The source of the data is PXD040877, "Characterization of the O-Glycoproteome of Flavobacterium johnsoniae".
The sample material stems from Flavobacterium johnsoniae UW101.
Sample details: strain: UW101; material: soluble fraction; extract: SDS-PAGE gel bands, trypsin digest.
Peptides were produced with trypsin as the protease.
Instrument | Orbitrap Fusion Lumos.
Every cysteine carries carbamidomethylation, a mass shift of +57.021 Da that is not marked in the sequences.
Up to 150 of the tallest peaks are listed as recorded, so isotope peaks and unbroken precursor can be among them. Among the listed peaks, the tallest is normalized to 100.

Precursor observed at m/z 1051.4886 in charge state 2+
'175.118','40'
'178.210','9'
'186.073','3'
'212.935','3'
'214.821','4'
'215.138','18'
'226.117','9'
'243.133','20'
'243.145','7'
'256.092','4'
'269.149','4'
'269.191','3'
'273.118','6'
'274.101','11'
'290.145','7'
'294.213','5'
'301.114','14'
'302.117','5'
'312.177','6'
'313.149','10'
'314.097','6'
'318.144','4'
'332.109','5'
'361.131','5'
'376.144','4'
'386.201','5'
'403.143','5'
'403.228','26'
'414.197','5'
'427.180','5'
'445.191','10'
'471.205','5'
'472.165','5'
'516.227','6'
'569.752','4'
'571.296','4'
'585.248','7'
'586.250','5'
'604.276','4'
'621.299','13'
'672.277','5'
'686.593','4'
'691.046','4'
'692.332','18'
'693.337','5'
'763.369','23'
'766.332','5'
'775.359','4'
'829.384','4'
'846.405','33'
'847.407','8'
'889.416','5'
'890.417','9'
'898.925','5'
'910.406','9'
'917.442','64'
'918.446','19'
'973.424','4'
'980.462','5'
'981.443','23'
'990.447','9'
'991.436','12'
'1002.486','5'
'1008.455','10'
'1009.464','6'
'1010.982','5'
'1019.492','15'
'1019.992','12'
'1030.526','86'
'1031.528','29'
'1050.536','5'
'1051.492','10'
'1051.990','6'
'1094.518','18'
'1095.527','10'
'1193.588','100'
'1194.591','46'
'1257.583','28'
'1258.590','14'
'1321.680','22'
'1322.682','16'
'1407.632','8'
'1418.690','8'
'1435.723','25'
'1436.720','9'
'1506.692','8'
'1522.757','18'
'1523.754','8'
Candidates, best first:
1. LESDASNKYLAM[+15.9949]AAW[+31.9898]LDR [0.90]
PTMs: oxidation on M12 and dioxidation on W15 | Chemical formula: C90H140N24O32S | Mass error: -7.6 ppm | Share of listed intensity explained: 82% | Bonds covered: 13 of 17 | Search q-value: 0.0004
Marked peaks: 175.118 -> y1 +R, 290.145 -> y2 +D, 403.228 -> y3 +L, 621.299 -> y4 +W[+31.9898], 692.332 -> y5 +A, 763.369 -> y6 +A, 910.406 -> y7 +M[+15.9949], 981.443 -> y8 +A, 1094.518 -> y9 +L, 1257.583 -> y10 +Y, 243.133 -> b2 +LE, 445.191 -> b4 +SD, 516.227 -> b5 +A, 1008.455 -> b9, 273.118 -> y2-NH3, 386.201 -> y3-NH3, 846.405 -> y7-CH4SO, 917.442 -> y8-CH4SO, 1030.526 -> y9-CH4SO, 1193.588 -> y10-CH4SO, 1321.680 -> y11-CH4SO, 1435.723 -> y12-CH4SO, 1522.757 -> y13-CH4SO, 427.180 -> b4-H2O, 585.248 -> b6-H2O, 990.447 -> b9-H2O, 991.436 -> b9-NH3, 215.138 -> a2, 980.462 -> a9, 1019.492 -> parent-CH4SO++, 1051.492 -> parent++, 256.092 -> internal SDA-H2O, 274.101 -> internal SDA, 314.097 -> internal ESD-H2O, 332.109 -> internal ESD, 361.131 -> internal SDAS, 403.143 -> internal ESDA, 586.250 -> b6-H2O iso1, 693.337 -> y5 iso1, 847.407 -> y7-CH4SO iso1, 918.446 -> y8-CH4SO iso1, 1009.464 -> b9 iso1, 1019.992 -> parent-CH4SO++ iso1, 1031.528 -> y9-CH4SO iso1, 1051.990 -> parent++ iso1, 1095.527 -> y9 iso1, 1194.591 -> y10-CH4SO iso1, 1258.590 -> y10 iso1, 1322.682 -> y11-CH4SO iso1, 1436.720 -> y12-CH4SO iso1, 1523.754 -> y13-CH4SO iso1